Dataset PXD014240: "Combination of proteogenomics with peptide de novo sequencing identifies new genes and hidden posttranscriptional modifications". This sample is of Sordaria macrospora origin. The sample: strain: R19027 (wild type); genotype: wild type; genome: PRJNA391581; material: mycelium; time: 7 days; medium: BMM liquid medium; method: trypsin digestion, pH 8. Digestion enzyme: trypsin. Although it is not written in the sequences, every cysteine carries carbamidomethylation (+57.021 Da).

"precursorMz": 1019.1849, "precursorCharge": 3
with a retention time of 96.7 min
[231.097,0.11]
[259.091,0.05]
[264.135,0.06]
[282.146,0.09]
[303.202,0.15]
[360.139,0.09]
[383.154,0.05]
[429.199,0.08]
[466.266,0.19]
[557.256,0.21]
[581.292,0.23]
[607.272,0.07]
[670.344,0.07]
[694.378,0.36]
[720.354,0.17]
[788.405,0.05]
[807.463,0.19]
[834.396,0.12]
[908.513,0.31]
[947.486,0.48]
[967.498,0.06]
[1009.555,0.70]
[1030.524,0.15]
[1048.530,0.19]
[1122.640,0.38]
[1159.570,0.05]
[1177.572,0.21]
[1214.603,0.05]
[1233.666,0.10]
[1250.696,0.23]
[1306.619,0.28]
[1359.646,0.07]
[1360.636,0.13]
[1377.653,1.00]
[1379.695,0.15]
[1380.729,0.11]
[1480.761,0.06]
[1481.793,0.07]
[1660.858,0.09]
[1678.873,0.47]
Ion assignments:
b12 1377.65
y9 1009.56
b8 947.49
y15 1678.87
y10 1122.64
y6 694.38
y8 908.51
b11 1306.62
y5 581.29
y11 1250.70
b10 1177.57
int(PTTEQ) 557.26
y4 466.27
b9 1048.53
y7 807.46
b6 720.35
y3 303.20
b9-H2O 1030.52
b12-NH3 1360.64
b7 834.40
int(TE) 231.10
y11-NH3 1233.67
int(TEE) 360.14
y15-H2O 1660.86
y5-H2O++ 282.15
int(PTTE) 429.20
b12-H2O 1359.65
int(PTTEQL) 670.34
b5 607.27
int(EE) 259.09
b10-H2O 1159.57
Best candidate: KSDFELNITEEAPTTEQLTTILDYVGK, probability 0.99
Molecular formula: C135H215N31O49; Monoisotopic mass: 3054.5285 Da; Protein's organism: Sordaria macrospora; Order taken from the database: K1-E5, P13-E16, V25-K27